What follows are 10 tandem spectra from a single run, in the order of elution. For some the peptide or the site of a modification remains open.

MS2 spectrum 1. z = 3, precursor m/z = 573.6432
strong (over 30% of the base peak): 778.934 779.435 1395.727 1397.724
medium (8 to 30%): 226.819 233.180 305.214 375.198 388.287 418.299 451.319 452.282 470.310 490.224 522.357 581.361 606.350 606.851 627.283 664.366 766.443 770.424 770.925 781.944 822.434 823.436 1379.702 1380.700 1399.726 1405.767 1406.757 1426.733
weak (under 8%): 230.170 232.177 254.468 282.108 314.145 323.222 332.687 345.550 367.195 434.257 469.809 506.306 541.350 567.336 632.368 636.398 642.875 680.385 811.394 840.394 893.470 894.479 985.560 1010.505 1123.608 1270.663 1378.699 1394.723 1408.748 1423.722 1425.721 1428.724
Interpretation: [TMTpro]-LYQGINVHN[Deamidated]AER (90%)
Precursor mass error: +0.3 ppm
Annotated peaks:
375.198 → y3+
766.443 → b4+
305.214 → cleaved tag
418.299 → b1+
606.851 → b8-H2O++ isotope
490.224 → y4+
627.283 → y5+
581.361 → b2+
606.350 → b8-H2O++
840.394 → y7+
1010.505 → y9+
314.145 → y5++

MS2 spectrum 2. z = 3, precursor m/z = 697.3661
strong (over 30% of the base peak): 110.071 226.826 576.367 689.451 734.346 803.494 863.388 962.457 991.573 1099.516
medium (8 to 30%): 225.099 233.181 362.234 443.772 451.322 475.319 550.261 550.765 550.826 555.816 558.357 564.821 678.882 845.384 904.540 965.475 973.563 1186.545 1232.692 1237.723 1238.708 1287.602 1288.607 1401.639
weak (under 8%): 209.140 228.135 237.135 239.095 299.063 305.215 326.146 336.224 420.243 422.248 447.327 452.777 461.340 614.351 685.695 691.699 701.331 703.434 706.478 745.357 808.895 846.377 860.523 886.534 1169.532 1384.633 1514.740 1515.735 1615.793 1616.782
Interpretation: [TMTpro]-GITINTSHVEYD[Dehydrated]TPTR (30%); or [TMTpro]-GITINTSHVEYDT[Dehydrated]PTR (30%); or [TMTpro]-GITINTSHVEYDTPT[Dehydrated]R (30%)
The site of the modification is ambiguous.
Annotated peaks (best match):
863.388 → y7+
962.457 → y8+
576.367 → b3+
110.071 → imm H
689.451 → b4+
734.346 → y6+
991.573 → b7+
1099.516 → y9+
803.494 → b5+
475.319 → b2+
973.563 → b7-H2O+
1186.545 → y10+
550.765 → y9++ isotope
550.261 → y9++
1401.639 → y12+
558.357 → b3-H2O+
555.816 → b8-H2O++
904.540 → b6+
564.821 → b8++
362.234 → b1+
1288.607 → y11+ isotope
845.384 → y7-H2O+
1287.602 → y11+
225.099 → internal SH
209.140 → internal HV-CO
447.327 → a2+
237.135 → internal HV
886.534 → b6-H2O+
614.351 → b9++
228.135 → internal IN
305.215 → cleaved tag
326.146 → internal TSH

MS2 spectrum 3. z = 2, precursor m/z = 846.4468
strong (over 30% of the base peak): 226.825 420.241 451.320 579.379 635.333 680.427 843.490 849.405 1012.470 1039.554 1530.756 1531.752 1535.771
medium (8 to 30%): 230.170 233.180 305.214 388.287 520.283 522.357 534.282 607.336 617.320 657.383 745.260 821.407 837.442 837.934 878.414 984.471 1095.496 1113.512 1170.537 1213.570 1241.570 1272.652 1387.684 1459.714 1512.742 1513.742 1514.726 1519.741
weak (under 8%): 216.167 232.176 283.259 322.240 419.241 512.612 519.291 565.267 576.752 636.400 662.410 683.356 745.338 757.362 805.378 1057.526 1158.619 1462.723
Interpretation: no peptide assigned

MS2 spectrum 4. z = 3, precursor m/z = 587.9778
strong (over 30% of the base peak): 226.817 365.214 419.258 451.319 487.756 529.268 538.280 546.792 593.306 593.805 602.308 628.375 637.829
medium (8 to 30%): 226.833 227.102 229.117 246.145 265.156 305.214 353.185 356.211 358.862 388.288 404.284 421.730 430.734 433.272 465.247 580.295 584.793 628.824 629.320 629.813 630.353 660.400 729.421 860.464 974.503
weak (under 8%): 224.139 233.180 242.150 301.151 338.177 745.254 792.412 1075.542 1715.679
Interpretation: [TMTpro]-SHVTMNTQALQLN at M+1 (45%); or [TMTpro]-SHVTMNTQALQ[Deamidated]LN (25%); or [TMTpro]-SHVTMNTQALQLN[Deamidated] (15%)
Either deamidation, or the instrument picked a heavier isotope.
Species: Bdellovibrio bacteriovorus
Annotated peaks (best match):
529.268 → b7-H2O++
602.308 → b8++
487.756 → b6++
637.829 → b9++
538.280 → b7++
365.214 → b4++
593.805 → b8-H2O++ isotope
628.375 → b3+
593.306 → b8-H2O++
356.211 → b4-H2O++
246.145 → y2+
729.421 → b4+
421.730 → b5-H2O++
265.156 → b2++
305.214 → cleaved tag
974.503 → b6+
629.320 → b9-NH3++
628.824 → b9-H2O++
430.734 → b5++
860.464 → b5+
229.117 → y2-NH3+
1075.542 → b7+
301.151 → internal TQA
242.150 → internal LQ

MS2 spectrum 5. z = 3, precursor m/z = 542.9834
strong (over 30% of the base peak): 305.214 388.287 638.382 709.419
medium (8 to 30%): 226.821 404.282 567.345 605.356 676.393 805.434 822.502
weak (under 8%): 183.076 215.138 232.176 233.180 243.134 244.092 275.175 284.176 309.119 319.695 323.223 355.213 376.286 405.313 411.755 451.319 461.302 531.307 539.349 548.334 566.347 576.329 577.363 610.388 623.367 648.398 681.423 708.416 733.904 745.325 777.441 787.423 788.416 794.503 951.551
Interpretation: unknown

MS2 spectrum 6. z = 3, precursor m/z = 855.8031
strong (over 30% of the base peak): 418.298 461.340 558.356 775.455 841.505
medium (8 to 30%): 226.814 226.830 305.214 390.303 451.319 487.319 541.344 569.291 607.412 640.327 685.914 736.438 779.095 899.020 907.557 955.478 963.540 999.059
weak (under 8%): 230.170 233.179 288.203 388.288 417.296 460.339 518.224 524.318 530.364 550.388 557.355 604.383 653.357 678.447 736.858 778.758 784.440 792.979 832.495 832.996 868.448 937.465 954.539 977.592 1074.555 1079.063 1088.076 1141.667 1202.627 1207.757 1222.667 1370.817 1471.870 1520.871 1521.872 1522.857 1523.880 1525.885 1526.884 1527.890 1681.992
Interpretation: [TMTpro]-IC[Trioxidation]AEDPITYK[TMTpro]PHPGVIR (90%)
Precursor mass error: -1.7 ppm
Species: Bdellovibrio bacteriovorus
Annotated peaks:
841.505 → y12++
418.298 → b1+
775.455 → y7+
541.344 → y5+
736.438 → y10++
999.059 → y15++
390.303 → a1+
569.291 → b2+
963.540 → y14++
305.214 → cleaved tag
899.020 → y13++
640.327 → b3+
685.914 → y9++
907.557 → internal PITYK[TMTpro]
1471.870 → y10+
832.996 → y12-NH3++
604.383 → y8++
832.495 → y12-H2O++
524.318 → y5-NH3+
1370.817 → y9+
792.979 → y11++
530.364 → internal K[TMTpro]P
1207.757 → y8+
1074.555 → y16++
288.203 → y2+
954.539 → y14-H2O++
1681.992 → y12+

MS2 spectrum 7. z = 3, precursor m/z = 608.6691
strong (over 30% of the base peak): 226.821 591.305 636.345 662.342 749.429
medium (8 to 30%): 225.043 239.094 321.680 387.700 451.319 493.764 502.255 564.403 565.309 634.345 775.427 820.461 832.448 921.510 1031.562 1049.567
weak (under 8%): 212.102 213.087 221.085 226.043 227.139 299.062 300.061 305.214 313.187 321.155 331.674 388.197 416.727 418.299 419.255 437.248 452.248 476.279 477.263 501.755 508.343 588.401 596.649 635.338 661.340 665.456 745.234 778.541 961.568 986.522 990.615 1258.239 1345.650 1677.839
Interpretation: [TMTpro]-GN[Deamidated]NALGATALAQVYR (50%); or [TMTpro]-GNN[Deamidated]ALGATALAQVYR (45%)
The site of the modification is ambiguous.
Annotated peaks (best match):
662.342 → b4+
591.305 → b3+
636.345 → y5+
749.429 → y6+
1049.567 → y10+
921.510 → y8+
820.461 → y7+
775.427 → b5+
832.448 → b6+
565.309 → y4+
1031.562 → y10-H2O+
634.345 → a4+
305.214 → cleaved tag
321.155 → y2-NH3+
437.248 → y3+
477.263 → b2+
313.187 → internal LAQ
986.522 → b8-H2O+

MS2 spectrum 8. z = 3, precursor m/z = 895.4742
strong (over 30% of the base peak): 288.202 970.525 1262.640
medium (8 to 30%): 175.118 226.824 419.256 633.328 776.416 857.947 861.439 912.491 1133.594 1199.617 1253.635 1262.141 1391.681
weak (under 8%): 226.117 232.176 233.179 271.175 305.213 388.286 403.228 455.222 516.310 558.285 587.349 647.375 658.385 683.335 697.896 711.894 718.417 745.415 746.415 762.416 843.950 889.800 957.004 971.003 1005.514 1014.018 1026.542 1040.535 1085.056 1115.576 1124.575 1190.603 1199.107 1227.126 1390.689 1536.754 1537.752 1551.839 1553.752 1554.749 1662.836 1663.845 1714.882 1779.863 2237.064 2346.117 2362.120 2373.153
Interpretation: no confident match

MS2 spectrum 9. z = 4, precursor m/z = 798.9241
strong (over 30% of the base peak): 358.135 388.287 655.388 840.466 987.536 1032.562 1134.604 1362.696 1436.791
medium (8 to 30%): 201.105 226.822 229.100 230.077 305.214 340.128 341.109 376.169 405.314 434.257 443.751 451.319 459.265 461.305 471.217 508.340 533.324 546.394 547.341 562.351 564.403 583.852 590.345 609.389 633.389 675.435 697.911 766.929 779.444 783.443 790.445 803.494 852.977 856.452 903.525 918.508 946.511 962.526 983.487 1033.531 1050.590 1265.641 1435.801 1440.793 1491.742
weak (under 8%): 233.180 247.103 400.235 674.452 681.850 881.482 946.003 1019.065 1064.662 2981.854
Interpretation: [TMTpro]-GGTDK[TMTpro]VVEYFGEGTSSISC[Carbamidomethyl]TGK[TMTpro] at M+1 (99%)
Species: Bdellovibrio bacteriovorus
Annotated peaks:
305.214 → cleaved tag
451.319 → y1+
697.911 → b8++
508.340 → y2+
633.389 → b7++
779.444 → b9++
856.452 → y5+
609.389 → y3+
583.852 → b6++
852.977 → b10++
946.511 → b12++ isotope
881.482 → b11++
946.003 → b12++

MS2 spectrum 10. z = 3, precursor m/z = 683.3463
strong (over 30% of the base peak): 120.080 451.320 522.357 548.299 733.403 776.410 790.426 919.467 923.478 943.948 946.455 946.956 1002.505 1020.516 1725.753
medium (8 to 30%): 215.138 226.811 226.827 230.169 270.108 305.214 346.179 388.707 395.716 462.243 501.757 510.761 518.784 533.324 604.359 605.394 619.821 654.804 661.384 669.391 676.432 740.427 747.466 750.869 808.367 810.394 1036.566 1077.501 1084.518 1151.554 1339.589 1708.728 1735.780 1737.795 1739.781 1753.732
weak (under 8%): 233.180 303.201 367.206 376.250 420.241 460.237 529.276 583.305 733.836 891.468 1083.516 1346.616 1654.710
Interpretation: [TMTpro]-AGDFDSLFEASMK[TMTpro] plus a sodium ion in place of a proton (+21.982 Da), site not determined (55%); or [TMTpro]-AGDFDLSFEASMK[TMTpro] and a sodium ion in place of a proton (+21.982 Da), position not fixed by the fragments (30%)
These differ by one swap of neighbours.
Annotated peaks (best match):
451.320 → y1+
1020.516 → y6-H2O+
120.080 → imm F
548.299 → b3+
510.761 → y6-H2O++
669.391 → y3+
619.821 → y8++
750.869 → y10++
740.427 → y4+
810.394 → b5+
305.214 → cleaved tag
376.250 → b1+

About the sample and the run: The digest was prepared with trypsin. Instrument: Orbitrap Fusion Lumos.